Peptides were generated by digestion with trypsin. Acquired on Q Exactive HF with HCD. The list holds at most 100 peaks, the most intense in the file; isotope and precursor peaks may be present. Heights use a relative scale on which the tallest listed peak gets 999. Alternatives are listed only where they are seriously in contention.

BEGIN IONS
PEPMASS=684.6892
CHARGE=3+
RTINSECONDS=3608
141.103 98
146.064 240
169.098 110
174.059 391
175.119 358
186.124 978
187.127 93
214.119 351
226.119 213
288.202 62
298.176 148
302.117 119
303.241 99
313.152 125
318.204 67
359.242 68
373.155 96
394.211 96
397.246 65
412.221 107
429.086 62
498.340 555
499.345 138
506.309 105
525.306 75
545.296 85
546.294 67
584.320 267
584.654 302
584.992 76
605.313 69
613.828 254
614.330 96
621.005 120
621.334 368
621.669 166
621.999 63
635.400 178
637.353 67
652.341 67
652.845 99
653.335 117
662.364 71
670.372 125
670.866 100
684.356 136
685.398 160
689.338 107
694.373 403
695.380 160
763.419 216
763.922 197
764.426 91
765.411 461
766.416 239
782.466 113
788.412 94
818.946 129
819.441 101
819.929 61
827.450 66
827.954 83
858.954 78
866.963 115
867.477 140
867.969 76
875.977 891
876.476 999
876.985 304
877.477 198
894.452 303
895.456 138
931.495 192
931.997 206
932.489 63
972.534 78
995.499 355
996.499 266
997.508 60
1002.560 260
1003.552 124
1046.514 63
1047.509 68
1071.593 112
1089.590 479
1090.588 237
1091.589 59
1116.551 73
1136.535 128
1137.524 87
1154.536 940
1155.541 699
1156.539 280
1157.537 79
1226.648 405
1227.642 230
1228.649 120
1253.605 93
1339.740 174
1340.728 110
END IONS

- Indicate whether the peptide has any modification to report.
  The answer is yes: acetylation on the N-terminus.

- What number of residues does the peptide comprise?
  Its length is 17 residues.

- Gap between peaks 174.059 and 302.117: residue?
  The interval measures 128.058 and matches glutamine (Q), residue mass 128.059.

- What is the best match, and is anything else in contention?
  (ac)-MQPQSVLHSGYFHPLLR
Certainty: 99%

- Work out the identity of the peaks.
  m/z 175.12: y1
m/z 288.20: y2
m/z 498.34: y4
m/z 635.40: y5
m/z 318.20: y5 2+
m/z 782.47: y6
m/z 1002.56: y8
m/z 1089.59: y9
m/z 545.30: y9 2+
m/z 1226.65: y10
m/z 613.83: y10 2+
m/z 1339.74: y11
m/z 670.37: y11 2+
m/z 763.42: y13 2+
m/z 827.45: y14 2+
m/z 875.98: y15 2+
m/z 584.32: y15 3+
m/z 174.06: b1
m/z 302.12: b2
m/z 605.31: y10-NH3 2+
m/z 818.95: y14-NH3 2+
m/z 866.96: y15-H2O 2+
m/z 931.50: y16-NH3 2+
m/z 146.06: a1
m/z 226.12: internal QP
m/z 313.15: internal PQS
m/z 412.22: internal PQSV
m/z 525.31: internal PQSVL
m/z 662.36: internal PQSVLH
m/z 499.35: y4 isotope
m/z 584.65: y15 3+ isotope
m/z 584.99: y15 3+ 2nd isotope
m/z 614.33: y10 2+ isotope
m/z 763.92: y13 2+ isotope
m/z 764.43: y13 2+ 2nd isotope
m/z 819.44: y14-NH3 2+ isotope
m/z 827.95: y14 2+ isotope
m/z 876.48: y15 2+ isotope
m/z 876.99: y15 2+ 2nd isotope
m/z 932.00: y16-NH3 2+ isotope
m/z 1090.59: y9 isotope
m/z 1091.59: y9 2nd isotope
m/z 1227.64: y10 isotope
m/z 1228.65: y10 2nd isotope